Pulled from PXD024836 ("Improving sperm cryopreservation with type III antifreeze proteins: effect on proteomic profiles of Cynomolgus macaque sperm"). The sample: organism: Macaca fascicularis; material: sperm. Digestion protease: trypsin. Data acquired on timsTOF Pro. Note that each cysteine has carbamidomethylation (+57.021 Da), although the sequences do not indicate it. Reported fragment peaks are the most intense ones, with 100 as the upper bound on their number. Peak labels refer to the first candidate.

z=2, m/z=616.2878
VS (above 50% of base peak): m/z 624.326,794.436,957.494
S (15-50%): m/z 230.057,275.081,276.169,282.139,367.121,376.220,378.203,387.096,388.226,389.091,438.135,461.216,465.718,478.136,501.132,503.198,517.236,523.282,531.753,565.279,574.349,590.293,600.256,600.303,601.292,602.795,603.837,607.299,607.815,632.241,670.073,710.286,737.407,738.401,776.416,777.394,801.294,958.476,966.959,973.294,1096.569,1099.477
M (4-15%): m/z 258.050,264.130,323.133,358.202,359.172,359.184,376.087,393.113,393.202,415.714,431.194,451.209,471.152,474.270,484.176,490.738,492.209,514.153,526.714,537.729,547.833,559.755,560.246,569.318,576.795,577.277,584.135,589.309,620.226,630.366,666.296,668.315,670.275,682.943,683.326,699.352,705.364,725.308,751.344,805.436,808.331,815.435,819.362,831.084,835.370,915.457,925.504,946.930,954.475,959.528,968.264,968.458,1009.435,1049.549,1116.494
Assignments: {"376.220": "y3 +TQK", "523.282": "y4 +F", "624.326": "y5 +T", "737.407": "y6 +L", "794.436": "y7 +G", "957.494": "y8 +Y", "275.081": "b2 +CN", "438.135": "b3 +Y", "358.202": "y3-H2O", "359.184": "y3-NH3", "607.299": "y5-NH3", "776.416": "y7-H2O", "777.394": "y7-NH3", "258.050": "b2-NH3", "478.136": "b4-NH3"}
Top hit: CNYGLTFTQK
Confidence: secure
Mods: only the fixed ones; Elemental formula: C54H82N14O17S; Explained intensity: 28%; Cleavages seen: 6 of 9; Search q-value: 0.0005; Neutral mass: 1230.561 Da; Cleavage: one end was not made by the enzyme; Order taken from the database: C1-N2, T8-K10